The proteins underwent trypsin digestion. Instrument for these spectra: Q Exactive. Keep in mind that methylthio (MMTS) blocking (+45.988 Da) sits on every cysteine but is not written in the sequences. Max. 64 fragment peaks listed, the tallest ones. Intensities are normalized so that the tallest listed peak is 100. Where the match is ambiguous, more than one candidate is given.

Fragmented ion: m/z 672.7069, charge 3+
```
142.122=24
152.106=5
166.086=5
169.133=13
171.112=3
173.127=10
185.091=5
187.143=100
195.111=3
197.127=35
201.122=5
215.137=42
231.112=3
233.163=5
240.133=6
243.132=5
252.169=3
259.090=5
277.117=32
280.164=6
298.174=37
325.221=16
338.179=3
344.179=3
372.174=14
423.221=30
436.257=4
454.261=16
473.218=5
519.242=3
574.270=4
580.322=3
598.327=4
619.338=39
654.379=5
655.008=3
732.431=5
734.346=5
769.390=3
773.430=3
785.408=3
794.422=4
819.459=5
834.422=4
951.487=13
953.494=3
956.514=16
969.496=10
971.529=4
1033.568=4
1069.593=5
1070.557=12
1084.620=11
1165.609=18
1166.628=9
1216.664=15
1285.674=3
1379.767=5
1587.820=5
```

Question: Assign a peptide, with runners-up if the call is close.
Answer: ITTIEEIFLHSLPVKEF
Reliability: high
Close rivals: -

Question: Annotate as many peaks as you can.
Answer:
166.086 y1
173.127 int(SL-28)
187.143 a2
197.127 b2-18
201.122 int(SL)
215.137 b2
243.132 int(IE)
259.090 int(EE)
277.117 y2-18
298.174 b3-18
325.221 int(PVK)
338.179 int(LHS)
344.179 int(TIE)
372.174 int(IEE)
423.221 y3
454.261 int(PVKE)
473.218 int(TIEE)
519.242 int(EEIF)
619.338 y5
732.431 y6
785.408 y13-18^2
794.422 y13^2
819.459 y7
956.514 y8
1069.593 y9
1216.664 y10
1379.767 b12-18
1587.820 y13

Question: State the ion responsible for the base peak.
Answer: mz=187.143; ion=a2; description=the first 2 residues (IT), charge 1+, minus CO

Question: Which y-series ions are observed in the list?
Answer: y1, y3, y5, y6, y7, y8, y9, y10 and y13.

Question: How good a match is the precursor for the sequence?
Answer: Error +0.5 ppm vs. calculated m/z 672.7066.

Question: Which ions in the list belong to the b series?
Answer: b2.